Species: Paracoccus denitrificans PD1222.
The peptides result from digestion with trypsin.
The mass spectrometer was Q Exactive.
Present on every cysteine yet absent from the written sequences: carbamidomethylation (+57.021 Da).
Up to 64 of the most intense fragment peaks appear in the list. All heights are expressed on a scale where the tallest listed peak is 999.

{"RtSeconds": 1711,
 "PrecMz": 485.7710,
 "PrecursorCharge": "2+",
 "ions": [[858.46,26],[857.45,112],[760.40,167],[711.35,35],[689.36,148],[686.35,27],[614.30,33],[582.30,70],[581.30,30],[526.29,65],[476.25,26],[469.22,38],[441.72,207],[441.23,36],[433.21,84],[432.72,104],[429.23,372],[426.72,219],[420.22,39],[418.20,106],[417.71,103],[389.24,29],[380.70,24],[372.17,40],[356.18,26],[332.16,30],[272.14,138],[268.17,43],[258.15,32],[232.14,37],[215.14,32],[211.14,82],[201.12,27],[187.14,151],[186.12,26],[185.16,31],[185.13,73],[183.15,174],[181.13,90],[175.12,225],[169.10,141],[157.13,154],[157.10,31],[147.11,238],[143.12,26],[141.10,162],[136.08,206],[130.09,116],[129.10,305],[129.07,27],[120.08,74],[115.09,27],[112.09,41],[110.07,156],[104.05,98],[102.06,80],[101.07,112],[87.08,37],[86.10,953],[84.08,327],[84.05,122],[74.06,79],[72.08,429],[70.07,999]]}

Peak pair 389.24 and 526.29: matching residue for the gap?
The spacing comes out at 137.05. That corresponds to histidine (H), residue mass 137.06.

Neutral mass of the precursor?
969.527 Da, calculated as (m/z − 1.00728) × 2.

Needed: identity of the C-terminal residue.
Lysine (K).

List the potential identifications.
LPAYHLEK (0.99)

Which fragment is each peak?
ion	m/z
y1	147.11
y3	389.24
y4	526.29
y5	689.36
y6	760.40
y6^2	380.70
y7	857.45
y7^2	429.23
b2	211.14
b5	582.30
y1-18	129.10
y1-17	130.09
y2-18	258.15
y7-18^2	420.22
a2	183.15
PA-28 internal	141.10
PA internal	169.10
PAY internal	332.16
AYH internal	372.17
PAYH internal	469.22
PAYHLE internal	711.35
Imm-P	70.07
Imm-E-18	84.05
Imm-K-17	84.08
Imm-L/I	86.10
Imm-E	102.06
Imm-H	110.07
Imm-Y	136.08

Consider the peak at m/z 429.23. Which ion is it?
The ion observed at m/z 429.23 is y7^2. It represents the last 7 residues (PAYHLEK), charge 2+.

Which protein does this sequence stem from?
Nicotinate phosphoribosyltransferase (pncB, A1B0C0), residues 115 to 122.

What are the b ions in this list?
b2 and b5.